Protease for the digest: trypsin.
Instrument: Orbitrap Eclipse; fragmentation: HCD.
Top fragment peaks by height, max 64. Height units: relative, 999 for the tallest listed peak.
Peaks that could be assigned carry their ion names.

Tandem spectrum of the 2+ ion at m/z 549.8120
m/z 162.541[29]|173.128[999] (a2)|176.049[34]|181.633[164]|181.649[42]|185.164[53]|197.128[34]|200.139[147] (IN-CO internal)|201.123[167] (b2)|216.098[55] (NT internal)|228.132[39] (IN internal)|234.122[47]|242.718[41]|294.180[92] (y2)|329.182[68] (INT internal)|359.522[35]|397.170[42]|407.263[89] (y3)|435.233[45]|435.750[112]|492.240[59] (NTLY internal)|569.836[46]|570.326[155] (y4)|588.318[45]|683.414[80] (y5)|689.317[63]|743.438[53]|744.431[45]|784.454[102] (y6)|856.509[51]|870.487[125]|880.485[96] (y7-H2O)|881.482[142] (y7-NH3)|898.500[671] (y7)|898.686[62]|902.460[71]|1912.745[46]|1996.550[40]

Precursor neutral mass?
1097.609 Da. Working: subtract the proton mass 1.00728 from the m/z, then multiply by 2.

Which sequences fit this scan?
SINTLYLFK (0.99)

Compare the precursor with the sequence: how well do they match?
We calculate m/z 549.8133, so the error is -2.4 ppm.

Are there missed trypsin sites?
Count: 0.

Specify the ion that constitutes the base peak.
m/z 173.128 represents a2, namely the first 2 residues (SI), charge 1+, minus CO.